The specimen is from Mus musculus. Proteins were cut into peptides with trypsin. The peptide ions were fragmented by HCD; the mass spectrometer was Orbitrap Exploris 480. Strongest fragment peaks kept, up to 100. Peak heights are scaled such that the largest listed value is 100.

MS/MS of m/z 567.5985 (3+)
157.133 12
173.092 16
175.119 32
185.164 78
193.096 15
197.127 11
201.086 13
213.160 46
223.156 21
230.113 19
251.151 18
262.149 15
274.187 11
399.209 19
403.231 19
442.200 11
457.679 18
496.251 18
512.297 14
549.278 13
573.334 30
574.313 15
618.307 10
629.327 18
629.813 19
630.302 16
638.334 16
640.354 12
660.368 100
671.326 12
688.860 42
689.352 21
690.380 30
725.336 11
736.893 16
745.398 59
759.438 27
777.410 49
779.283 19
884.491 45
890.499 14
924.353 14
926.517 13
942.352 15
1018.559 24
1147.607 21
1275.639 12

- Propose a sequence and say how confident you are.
  TDKDM(+15.99)DGYVSGLEVR
Chance of being right: 99%

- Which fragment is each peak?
  b3++	173.092
y1	175.119
y2	274.187
y3	403.231
y5	573.334
y6	660.368
y7	759.438
b7	779.283
b8	942.352
Likely also present: LVLTQEQLHQLHSR (3+), giving b2 213.160, y2 262.149, y3 399.209, y4 512.297, y5 640.354, y6 777.410, y7 890.499, y8 1018.559